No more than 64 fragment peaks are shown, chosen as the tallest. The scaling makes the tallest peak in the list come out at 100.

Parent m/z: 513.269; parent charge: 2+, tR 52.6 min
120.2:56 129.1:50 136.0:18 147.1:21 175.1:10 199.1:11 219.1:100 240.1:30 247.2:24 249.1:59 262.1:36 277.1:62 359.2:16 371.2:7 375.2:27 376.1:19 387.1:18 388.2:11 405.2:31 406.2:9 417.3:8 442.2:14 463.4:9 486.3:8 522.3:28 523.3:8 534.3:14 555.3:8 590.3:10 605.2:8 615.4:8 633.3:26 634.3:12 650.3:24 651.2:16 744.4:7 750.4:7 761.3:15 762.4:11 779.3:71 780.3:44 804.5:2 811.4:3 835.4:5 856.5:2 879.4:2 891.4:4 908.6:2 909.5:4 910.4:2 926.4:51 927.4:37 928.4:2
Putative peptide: VFEQFLDK (0.99)
Modified residues: none
Molecular formula: C49H72N10O14
Monoisotopic mass: 1024.5229 Da
Intensity explained: 62%
Cleavages seen: 7 of 7
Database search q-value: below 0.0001
Protein: DNA primase (prim1.S, Q800A4)
Taxon: Xenopus laevis
Order taken from the database: none
Fragment annotation: Imm-F (120.2), y1-H2O (129.1), y1 (147.1), a2 (219.1), b2 (247.2), y2 (262.1), b3-NH3 (359.2), y3 (375.2), b3 (376.1), b4-H2O (486.3), y4 (522.3), y4 M+1 (523.3), y5-NH3 or b5-H2O (633.3), y5 (650.3), y6-H2O (761.3), y6 (779.3), y6 M+1 (780.3), b7 (879.4), y7-NH3 (909.5), y7-NH3 M+1 (910.4), y7 (926.4), y7 M+1 (927.4)

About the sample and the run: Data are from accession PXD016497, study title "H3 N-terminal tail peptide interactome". The sample derives from Xenopus laevis. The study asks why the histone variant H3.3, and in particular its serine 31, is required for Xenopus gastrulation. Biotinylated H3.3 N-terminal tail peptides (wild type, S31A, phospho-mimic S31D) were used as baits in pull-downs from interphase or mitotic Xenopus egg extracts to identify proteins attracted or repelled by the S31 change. Digestion of the proteins employed trypsin. Spectra were recorded on Orbitrap Fusion using HCD fragmentation. Fragment tolerance: 0.5 m/z.